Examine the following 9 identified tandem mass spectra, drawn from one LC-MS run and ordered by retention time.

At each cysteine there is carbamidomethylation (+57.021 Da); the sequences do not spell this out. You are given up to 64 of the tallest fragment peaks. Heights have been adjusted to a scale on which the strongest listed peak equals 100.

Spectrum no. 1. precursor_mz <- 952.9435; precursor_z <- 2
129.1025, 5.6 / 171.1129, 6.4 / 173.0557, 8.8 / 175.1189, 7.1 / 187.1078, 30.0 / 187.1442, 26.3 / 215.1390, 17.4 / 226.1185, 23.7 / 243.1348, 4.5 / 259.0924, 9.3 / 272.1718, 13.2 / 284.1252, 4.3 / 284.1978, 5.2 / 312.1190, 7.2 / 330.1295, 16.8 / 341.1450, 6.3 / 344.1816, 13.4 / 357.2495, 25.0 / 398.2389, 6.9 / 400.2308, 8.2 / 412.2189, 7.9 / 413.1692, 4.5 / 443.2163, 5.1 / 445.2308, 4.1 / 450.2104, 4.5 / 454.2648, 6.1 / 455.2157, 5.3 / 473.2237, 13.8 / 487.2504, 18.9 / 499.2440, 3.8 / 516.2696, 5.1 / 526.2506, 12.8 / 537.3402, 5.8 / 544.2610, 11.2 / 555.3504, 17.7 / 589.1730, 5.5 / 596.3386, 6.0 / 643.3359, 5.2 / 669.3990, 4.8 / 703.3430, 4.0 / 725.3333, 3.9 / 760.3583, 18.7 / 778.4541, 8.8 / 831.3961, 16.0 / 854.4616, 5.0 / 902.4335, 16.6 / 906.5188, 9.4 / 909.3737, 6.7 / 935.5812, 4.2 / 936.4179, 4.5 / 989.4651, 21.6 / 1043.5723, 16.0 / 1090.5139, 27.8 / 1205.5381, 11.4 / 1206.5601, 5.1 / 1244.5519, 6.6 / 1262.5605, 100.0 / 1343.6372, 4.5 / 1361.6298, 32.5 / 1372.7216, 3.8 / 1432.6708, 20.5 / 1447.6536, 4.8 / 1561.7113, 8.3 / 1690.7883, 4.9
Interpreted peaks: y1 175.1189, y2 272.1718, y3 400.2308, y6 703.3430, y7 760.3583, y8 831.3961, y9 902.4335, y10 989.4651, y11 1090.5139, y12 1205.5381, y13 1262.5605, y14 1361.6298, y15 1432.6708, y16 1561.7113, b2 215.1390, b3 344.1816, b4 473.2237, b5 544.2610, b6 643.3359, y13-H2O 1244.5519, b4-H2O 455.2157, b5-H2O 526.2506, a2 187.1442, a4 445.2308, a5 516.2696, int. AV 171.1129, int. GD 173.0557, int. QP 226.1185, int. LE 243.1348, int. EE 259.0924, int. EEA-H2O 312.1190, int. EEA 330.1295, int. LEEA 443.2163
Top hit: TLEEAVGDTSAAGSSEQPR [99%]
Precursor mass error: -1.8 ppm | Intensity explained: 67% | Taxon: Homo sapiens | Order not fixed by the main ion series: T1-L2, S14-E16

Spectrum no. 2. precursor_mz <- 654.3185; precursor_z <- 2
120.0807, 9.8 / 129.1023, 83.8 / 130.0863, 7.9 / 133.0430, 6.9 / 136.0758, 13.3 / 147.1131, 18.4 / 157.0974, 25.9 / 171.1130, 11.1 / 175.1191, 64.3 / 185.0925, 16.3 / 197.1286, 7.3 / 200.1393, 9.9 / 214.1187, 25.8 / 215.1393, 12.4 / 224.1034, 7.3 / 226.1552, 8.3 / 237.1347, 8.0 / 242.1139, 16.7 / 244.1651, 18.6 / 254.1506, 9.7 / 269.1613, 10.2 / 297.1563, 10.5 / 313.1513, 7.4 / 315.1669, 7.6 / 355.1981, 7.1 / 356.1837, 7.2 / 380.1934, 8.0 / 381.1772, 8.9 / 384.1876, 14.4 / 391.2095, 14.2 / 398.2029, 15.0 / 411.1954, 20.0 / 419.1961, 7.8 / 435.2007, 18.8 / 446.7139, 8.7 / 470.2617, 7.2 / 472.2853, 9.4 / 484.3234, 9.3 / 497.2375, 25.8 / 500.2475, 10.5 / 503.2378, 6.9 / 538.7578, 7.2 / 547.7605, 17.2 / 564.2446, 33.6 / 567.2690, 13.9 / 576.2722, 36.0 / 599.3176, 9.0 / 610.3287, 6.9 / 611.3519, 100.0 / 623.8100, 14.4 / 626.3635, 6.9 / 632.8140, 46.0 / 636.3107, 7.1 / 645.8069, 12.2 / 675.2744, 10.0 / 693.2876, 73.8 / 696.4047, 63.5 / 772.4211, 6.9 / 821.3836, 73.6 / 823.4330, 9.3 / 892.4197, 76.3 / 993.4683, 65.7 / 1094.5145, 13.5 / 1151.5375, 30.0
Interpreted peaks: y1 175.1191, y3 435.2007, y4 564.2446, y5 693.2876, y6 821.3836, y6 2+ 411.1954, y7 892.4197, y7 2+ 446.7139, y8 993.4683, y8 2+ 497.2375, y9 1094.5145, y9 2+ 547.7605, y10 1151.5375, y10 2+ 576.2722, b1 157.0974, b2 214.1187, b3 315.1669, y5-H2O 675.2744, y9-H2O 2+ 538.7578, b3-H2O 297.1563, b4-H2O 398.2029, a1 129.1023, parent-NH3 2+ 645.8069, int. AK 200.1393
Top hit: (+43.01)-LGTTAKEEMER [99%]
Precursor mass error: +2.9 ppm | Intensity explained: 57% | Taxon: Homo sapiens | Order not fixed by the main ion series: M9-E10

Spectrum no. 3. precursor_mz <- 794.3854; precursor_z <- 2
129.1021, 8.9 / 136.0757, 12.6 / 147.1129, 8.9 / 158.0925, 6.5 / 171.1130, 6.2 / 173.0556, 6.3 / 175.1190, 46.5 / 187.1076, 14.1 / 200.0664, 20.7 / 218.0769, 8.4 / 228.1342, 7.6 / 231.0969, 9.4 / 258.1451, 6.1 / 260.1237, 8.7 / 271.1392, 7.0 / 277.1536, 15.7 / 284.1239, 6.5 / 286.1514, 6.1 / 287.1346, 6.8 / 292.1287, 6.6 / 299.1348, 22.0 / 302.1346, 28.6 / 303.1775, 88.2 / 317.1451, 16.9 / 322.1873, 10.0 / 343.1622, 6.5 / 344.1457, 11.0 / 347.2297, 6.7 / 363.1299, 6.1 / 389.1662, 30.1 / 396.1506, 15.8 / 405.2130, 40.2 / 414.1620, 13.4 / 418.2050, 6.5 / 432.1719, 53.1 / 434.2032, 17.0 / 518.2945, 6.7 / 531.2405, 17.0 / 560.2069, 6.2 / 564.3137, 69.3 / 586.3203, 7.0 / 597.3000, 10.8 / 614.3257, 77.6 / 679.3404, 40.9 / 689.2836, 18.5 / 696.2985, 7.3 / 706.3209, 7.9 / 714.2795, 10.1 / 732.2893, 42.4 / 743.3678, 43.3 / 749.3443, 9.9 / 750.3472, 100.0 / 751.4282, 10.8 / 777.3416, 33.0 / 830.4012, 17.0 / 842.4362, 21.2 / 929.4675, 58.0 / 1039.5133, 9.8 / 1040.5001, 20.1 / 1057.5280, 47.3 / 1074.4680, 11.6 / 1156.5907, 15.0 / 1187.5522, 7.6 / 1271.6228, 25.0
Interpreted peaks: y1 175.1190, y2 303.1775, y3 418.2050, y5 614.3257, y6 743.3678, y7 842.4362, y8 929.4675, y9 1057.5280, y10 1156.5907, y11 1271.6228, b2 218.0769, b3 317.1451, b4 432.1719, b5 531.2405, y1-NH3 158.0925, y2-NH3 286.1514, y5-NH3 597.3000, y9-H2O 1039.5133, y9-NH3 1040.5001, b2-H2O 200.0664, b3-H2O 299.1348, b4-H2O 414.1620, int. SV 187.1076, int. VQ 228.1342, int. SVD-H2O 284.1239, int. SVD 302.1346, int. DVQ 343.1622
Top hit: (+43.01)-SSVDVQSVEPVDQR [99%]
Precursor mass error: +1.6 ppm | Intensity explained: 52% | Taxon: Homo sapiens | Order not fixed by the main ion series: S1-S2, P10-V11

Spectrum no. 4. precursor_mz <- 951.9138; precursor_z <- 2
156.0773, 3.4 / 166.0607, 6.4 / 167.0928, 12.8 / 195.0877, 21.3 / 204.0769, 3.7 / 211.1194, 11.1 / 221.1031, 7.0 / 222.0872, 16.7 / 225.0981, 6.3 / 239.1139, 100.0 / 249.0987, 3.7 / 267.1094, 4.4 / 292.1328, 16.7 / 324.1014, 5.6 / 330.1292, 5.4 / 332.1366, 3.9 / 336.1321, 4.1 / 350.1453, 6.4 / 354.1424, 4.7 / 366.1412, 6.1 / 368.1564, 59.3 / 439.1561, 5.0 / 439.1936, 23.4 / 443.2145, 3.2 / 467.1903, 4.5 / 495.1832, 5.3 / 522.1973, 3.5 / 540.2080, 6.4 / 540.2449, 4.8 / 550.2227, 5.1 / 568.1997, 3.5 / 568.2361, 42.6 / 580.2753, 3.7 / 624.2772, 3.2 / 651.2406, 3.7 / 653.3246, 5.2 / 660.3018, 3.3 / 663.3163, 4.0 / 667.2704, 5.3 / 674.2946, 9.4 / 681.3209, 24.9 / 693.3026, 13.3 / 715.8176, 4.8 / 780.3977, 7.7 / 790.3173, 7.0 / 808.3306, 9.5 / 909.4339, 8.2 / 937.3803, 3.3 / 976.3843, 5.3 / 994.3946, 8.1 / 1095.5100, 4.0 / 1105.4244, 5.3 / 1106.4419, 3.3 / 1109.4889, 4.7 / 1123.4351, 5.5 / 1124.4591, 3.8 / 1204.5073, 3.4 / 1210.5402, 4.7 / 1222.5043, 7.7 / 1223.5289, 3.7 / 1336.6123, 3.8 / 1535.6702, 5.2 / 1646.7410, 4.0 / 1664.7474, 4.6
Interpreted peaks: y2 292.1328, y5 693.3026, y6 808.3306, y7 937.3803, y8 994.3946, y9 1123.4351, y10 1222.5043, y13 1535.6702, b2 239.1139, b3 368.1564, b4 439.1936, b5 568.2361, b6 681.3209, b8 909.4339, b12 2+ 674.2946, y6-H2O 790.3173, y8-H2O 976.3843, y9-H2O 1105.4244, b2-H2O 221.1031, b3-H2O 350.1453, b5-H2O 550.2227, b6-H2O 663.3163, b13-H2O 2+ 715.8176, a2 211.1194, a5 540.2449, a6 653.3246, int. HE-H2O 249.0987, int. HE 267.1094, int. YC 324.1014, int. EAE 330.1292, int. N(+0.98)HT-H2O 336.1321, int. N(+0.98)HT 354.1424, int. GEN(+0.98)H 439.1561, int. EAEI 443.2145, int. HEAE 467.1903
Top hit: THEAEIVEGEN(+0.98)HTYCI [99%]
Precursor mass error: +1.5 ppm | Intensity explained: 73% | Taxon: Homo sapiens | Order not fixed by the main ion series: T1-H2, T13-Y14, C15-I16

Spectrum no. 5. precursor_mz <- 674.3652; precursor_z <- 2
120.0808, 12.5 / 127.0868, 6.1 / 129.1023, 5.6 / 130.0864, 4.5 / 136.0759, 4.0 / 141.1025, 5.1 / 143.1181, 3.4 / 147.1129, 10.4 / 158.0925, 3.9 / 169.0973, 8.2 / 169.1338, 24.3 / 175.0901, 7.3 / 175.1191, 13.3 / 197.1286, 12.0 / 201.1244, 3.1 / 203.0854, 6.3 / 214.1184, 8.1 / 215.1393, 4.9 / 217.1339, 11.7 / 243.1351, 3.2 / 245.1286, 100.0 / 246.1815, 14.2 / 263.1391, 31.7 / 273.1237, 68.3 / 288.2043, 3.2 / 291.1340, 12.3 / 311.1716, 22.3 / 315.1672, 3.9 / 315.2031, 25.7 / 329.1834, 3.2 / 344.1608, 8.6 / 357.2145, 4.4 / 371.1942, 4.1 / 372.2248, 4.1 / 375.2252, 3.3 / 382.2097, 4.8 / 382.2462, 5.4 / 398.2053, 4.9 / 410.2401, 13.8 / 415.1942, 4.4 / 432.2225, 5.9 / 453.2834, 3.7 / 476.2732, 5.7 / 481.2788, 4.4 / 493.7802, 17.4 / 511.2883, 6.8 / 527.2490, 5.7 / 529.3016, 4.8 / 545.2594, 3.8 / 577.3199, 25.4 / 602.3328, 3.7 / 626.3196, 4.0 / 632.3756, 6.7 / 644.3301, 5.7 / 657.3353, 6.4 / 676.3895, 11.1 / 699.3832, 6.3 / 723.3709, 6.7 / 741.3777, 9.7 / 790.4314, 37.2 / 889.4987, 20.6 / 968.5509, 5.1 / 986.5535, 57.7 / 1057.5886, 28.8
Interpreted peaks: y1 147.1129, y2 246.1815, y3 375.2252, y4 476.2732, y5 577.3199, y6 676.3895, y7 790.4314, y8 889.4987, y9 986.5535, y9 2+ 493.7802, y10 1057.5886, y10 2+ 529.3016, b2 291.1340, y1-H2O 129.1023, y1-NH3 130.0864, y3-H2O 357.2145, y9-H2O 968.5509, b2-H2O 273.1237, b3-H2O 344.1608, a2 263.1391, int. AP-CO 141.1025, int. AP 169.0973, int. PV-CO 169.1338, int. PV 197.1286, int. VT 201.1244, int. VN 214.1184, int. PVN 311.1716, int. NVT 315.1672, int. APVN 382.2097, int. PVNV 410.2401, int. PVNVT 511.2883, immonium F 120.0808
Top hit: (+42.01)-TFAPVNVTTEVK [90%]
Precursor mass error: +5.7 ppm | Intensity explained: 63% | Order not fixed by the main ion series: T1-F2

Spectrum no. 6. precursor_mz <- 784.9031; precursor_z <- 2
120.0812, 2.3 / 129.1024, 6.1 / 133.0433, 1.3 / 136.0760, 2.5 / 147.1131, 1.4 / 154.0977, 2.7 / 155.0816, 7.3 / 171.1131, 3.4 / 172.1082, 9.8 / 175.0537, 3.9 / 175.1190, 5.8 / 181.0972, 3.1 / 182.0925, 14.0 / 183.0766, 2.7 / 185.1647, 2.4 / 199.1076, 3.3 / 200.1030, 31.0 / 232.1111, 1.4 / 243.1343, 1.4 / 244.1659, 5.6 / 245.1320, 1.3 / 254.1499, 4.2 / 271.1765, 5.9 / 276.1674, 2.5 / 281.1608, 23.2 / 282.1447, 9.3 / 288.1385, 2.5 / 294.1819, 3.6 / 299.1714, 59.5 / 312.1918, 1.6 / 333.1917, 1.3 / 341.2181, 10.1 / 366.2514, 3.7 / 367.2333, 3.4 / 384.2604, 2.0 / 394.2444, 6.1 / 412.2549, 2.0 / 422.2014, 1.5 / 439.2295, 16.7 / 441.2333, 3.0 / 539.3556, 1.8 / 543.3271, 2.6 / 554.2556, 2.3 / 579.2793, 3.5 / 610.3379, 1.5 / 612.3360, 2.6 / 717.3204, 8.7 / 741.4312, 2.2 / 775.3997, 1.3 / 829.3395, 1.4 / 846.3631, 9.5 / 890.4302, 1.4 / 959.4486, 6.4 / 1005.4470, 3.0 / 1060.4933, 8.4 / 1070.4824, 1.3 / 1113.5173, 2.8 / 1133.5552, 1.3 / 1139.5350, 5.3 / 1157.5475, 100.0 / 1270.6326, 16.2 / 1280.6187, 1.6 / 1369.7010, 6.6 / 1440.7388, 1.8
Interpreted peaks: y1 175.1190, y2 276.1674, y3 439.2295, y4 554.2556, y5 717.3204, y6 846.3631, y7 959.4486, y8 1060.4933, y9 1157.5475, y9 2+ 579.2793, y10 1270.6326, y11 1369.7010, y12 1440.7388, b2 200.1030, b3 299.1714, b4 412.2549, y3-NH3 422.2014, y6-NH3 829.3395, y9-H2O 1139.5350, b2-H2O 182.0925, b2-NH3 183.0766, b3-H2O 281.1608, b3-NH3 282.1447, b4-H2O 394.2444, a2 172.1082, a3 271.1765, a4 384.2604, int. AV 171.1131, int. PT-H2O 181.0972, int. PT 199.1076, int. IE 243.1343, int. IPT-H2O 294.1819, int. IPT 312.1918, int. PTIE 441.2333, immonium Y 136.0760
Top hit: QAVIPTIEYDYTR [99%]
Precursor mass error: +2.2 ppm | Intensity explained: 82% | Taxon: Homo sapiens | Order not fixed by the main ion series: none

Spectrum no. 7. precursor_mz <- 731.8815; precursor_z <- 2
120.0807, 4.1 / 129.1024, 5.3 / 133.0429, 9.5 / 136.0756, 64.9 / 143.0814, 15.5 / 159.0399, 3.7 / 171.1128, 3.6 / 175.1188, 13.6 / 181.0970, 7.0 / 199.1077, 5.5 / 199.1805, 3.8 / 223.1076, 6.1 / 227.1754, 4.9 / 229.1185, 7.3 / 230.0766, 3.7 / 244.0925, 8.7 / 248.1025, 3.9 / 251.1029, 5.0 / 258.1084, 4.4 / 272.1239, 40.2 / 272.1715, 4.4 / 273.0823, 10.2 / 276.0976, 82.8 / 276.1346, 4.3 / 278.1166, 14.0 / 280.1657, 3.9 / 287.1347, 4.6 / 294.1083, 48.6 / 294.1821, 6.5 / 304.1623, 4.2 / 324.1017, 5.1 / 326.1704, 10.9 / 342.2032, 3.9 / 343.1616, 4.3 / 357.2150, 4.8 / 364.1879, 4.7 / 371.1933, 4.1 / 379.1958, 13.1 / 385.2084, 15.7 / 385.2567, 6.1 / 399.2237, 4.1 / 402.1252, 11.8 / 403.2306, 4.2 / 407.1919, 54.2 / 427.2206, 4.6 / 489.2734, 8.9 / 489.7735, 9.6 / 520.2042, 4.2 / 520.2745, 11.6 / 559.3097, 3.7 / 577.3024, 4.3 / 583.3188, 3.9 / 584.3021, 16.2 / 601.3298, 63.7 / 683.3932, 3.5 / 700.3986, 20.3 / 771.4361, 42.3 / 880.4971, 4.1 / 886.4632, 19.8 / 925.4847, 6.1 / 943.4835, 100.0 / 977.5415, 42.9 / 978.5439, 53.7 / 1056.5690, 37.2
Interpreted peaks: y1 175.1188, y2 304.1623, y3 403.2306, y5 601.3298, y6 700.3986, y7 771.4361, y8 886.4632, y9 943.4835, y10 1056.5690, b2 294.1083, b3 407.1919, b4 520.2745, b5 577.3024, y2-NH3 287.1347, y5-H2O 583.3188, y5-NH3 584.3021, b2-H2O 276.0976, a3 379.1958, int. LG 171.1128, int. PT-H2O 181.0970, int. PT 199.1077, int. LL-CO 199.1805, int. LL 227.1754, int. VE 229.1185, int. GDA 244.0925, int. GDAV 343.1616, int. LLGD 399.2237, int. PTVE 427.2206, immonium Y 136.0756
Top hit: (+43.01)-SYLLGDAVPTVER [99%]
Precursor mass error: +1.4 ppm | Intensity explained: 66% | Taxon: Homo sapiens | Order not fixed by the main ion series: S1-Y2, P9-T10

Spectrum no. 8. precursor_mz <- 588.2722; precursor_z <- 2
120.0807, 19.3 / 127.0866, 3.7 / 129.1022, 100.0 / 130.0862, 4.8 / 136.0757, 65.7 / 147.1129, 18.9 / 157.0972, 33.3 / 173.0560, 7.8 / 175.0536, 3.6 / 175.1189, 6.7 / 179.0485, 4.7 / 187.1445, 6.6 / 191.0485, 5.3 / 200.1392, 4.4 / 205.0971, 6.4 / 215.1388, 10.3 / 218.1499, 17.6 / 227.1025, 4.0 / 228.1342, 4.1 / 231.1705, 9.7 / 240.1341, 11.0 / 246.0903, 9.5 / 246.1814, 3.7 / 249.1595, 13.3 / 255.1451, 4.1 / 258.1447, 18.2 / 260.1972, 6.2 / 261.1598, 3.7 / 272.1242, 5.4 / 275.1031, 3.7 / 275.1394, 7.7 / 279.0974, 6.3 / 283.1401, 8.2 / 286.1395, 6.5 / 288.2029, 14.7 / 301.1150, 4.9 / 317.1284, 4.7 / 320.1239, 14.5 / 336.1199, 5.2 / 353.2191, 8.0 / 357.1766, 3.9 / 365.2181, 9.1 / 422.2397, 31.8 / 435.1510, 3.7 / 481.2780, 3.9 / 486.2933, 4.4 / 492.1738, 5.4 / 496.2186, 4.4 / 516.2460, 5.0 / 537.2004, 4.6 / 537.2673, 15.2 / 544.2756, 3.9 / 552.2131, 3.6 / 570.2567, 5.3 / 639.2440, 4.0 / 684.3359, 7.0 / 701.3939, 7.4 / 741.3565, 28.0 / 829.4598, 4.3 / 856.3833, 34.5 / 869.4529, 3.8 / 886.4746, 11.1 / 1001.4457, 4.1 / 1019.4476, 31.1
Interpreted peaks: y1 147.1129, y2 218.1499, y3 365.2181, y4 422.2397, y5 537.2673, y6 684.3359, y7 741.3565, y8 856.3833, y9 1019.4476, b1 157.0972, y1-NH3 130.0862, y2-H2O 200.1392, y9-H2O 1001.4457, a1 129.1022, int. DG 173.0560, int. GF 205.0971, int. YD 279.0974, int. DGF 320.1239, int. YDG 336.1199, int. DGFD 435.1510, immonium F 120.0807, immonium Y 136.0757
Top hit: (+43.01)-IYDGFDGFAK [99%]
Precursor mass error: +0.3 ppm | Intensity explained: 64% | Taxon: Homo sapiens | Order not fixed by the main ion series: none

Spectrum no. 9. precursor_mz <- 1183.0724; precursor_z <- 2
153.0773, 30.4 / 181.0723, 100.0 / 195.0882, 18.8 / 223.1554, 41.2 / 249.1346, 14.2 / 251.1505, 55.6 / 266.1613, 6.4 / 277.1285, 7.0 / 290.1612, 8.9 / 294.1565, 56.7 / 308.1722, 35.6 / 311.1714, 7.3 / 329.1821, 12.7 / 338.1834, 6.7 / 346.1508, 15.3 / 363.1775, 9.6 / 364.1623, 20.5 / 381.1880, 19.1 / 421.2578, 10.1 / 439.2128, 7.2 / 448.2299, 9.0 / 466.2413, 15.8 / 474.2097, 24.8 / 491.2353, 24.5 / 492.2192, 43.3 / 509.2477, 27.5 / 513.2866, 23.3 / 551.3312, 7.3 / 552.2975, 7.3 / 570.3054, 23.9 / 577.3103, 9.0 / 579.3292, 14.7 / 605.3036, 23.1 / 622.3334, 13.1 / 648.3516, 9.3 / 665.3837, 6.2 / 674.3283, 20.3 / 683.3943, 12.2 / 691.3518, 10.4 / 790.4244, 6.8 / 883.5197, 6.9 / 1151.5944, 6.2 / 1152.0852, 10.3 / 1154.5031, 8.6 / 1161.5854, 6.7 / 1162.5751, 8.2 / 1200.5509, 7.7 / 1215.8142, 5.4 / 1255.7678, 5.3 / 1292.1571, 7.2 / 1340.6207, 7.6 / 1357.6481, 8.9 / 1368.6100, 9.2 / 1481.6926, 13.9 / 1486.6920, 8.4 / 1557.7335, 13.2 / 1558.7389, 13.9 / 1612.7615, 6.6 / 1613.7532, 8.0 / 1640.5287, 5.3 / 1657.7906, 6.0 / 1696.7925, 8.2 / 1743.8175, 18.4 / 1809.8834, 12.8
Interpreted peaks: y4 513.2866, y5 570.3054, y6 683.3943, y8 883.5197, y12 1357.6481, y13 1486.6920, y14 1557.7335, y16 1743.8175, b1 181.0723, b2 294.1565, b3 381.1880, b4 509.2477, b5 622.3334, b3-H2O 363.1775, b4-H2O 491.2353, b4-NH3 492.2192, b5-NH3 605.3036, b6-H2O 691.3518, b7-H2O 790.4244, a1 153.0773, a2 266.1613, int. GH 195.0882, int. HL-CO 223.1554, int. HL 251.1505, int. LGH 308.1722, int. ISQ-H2O 311.1714, int. ISQ 329.1821, int. LLGH 421.2578, int. GHLM 439.2128, y14 13C 1558.7389
Top hit: (+43.01)-HISQISVAEDDDESLLGHLMI [99%]
Precursor mass error: +1.5 ppm | Intensity explained: 67% | Taxon: Homo sapiens | Order not fixed by the main ion series: S6-V7, D10-E13, S14-L15, H18-I21

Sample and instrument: The sample under study is from Homo sapiens. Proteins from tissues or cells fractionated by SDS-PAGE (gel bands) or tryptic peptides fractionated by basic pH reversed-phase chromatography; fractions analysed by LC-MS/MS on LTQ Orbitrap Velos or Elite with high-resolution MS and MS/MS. Conditions of this sample: clinical group: histologically normal; time: adult; material: monocytes; extract: basic reversed-phase peptide fractionation; method: basic reversed-phase fractionation, LTQ Orbitrap Elite; fraction: 11. Method used for fragmentation: HCD.